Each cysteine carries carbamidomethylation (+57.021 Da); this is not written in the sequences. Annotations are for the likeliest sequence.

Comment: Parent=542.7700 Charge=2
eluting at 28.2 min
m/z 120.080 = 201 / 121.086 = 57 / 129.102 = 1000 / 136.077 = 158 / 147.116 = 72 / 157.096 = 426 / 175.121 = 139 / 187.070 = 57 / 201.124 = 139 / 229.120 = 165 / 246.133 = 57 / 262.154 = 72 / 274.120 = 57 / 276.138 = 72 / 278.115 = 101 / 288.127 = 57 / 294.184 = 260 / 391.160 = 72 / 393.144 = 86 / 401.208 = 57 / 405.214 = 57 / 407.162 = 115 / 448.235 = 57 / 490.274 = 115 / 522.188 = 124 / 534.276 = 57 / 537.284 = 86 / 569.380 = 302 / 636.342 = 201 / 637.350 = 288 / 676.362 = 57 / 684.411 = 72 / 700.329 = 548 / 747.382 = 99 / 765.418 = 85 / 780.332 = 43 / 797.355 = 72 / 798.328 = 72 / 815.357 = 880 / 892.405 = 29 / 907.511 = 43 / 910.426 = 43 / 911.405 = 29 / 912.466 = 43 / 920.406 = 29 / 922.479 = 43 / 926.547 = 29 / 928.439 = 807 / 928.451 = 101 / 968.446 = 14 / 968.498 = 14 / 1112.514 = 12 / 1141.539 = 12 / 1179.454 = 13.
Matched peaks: y2 at 294.184, y5 at 700.329, y6 at 815.357, y7 at 928.439, b2 at 157.096, y3-18 at 405.214, y6-17 at 798.328, y7-18 at 910.426, y7-17 at 911.405, b8-18 at 920.406, a2 at 129.102, int(LD-28) at 201.124, int(LD) at 229.120, int(YN) at 278.115, int(NEF) at 391.160, imm(F) at 120.080, imm(Y) at 136.077
Sequences that fit:
#1 GVLDYNEFK | 0.95
Modifications: none; Molecular formula: C50H73N11O16; Calculated monoisotopic mass: 1083.5237 Da; Error: +1.6 ppm; Share of listed intensity explained: 63%; Bond coverage: 4 of 8; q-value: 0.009; Source protein: Peroxisomal fatty acid beta-oxidation multifunctional protein AIM1 isoform X1 (LOC101492731, A0A1S2Z0T9); Protein positions: 378-386; Protein's organism: Cicer arietinum

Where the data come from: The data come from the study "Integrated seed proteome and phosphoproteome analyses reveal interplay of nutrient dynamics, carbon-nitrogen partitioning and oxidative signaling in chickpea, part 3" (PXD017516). Origin (species): Cicer arietinum. Proteolysis was carried out with trypsin. MS used: TripleTOF 6600.